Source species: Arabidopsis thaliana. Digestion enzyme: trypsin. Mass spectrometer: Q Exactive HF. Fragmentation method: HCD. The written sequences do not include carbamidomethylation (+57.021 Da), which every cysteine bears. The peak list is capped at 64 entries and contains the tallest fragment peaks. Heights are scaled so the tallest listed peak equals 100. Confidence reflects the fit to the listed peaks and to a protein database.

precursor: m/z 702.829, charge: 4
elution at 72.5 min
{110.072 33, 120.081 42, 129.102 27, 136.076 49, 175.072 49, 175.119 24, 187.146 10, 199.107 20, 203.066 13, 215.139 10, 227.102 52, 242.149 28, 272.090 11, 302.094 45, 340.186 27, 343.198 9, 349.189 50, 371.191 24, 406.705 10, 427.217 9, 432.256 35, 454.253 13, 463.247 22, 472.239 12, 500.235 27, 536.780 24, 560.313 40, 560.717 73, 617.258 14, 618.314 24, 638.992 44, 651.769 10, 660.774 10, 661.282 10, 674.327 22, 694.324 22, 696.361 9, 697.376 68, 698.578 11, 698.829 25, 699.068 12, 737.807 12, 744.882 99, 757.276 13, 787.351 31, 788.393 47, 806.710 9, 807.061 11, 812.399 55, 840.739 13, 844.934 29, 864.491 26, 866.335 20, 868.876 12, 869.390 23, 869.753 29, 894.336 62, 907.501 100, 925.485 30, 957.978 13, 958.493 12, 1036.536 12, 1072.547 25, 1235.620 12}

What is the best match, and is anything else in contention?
{"DSSTNHDHPEISPGVYFLDHQSVAR": "secure, 99%"}

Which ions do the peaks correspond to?
mz,ion
110.072,H immonium
120.081,F immonium
136.076,Y immonium
175.072,a2+
175.119,y1+
199.107,internal PE-CO
203.066,b2+
227.102,internal PE
272.090,b3-H2O+
340.186,y6-H2O++
349.189,y6++
406.705,y7++
427.217,internal PEIS
432.256,y4+
463.247,y8++
536.780,y9++
560.313,y5+
560.717,b10++
617.258,b11++
618.314,y10++
638.992,y17+++
651.769,b12-H2O++
660.774,b12++
696.361,y12++
697.376,y6+
698.578,parent-NH3++++
698.829,parent-NH3++++ isotope
737.807,b14++
744.882,y13++
757.276,b7+
787.351,b15++
788.393,y14++
806.710,y21+++
812.399,y7+
844.934,y15++
866.335,a8+
868.876,b16++
894.336,b8+
925.485,y8+
957.978,y17++
1072.547,y9+
1235.620,y10+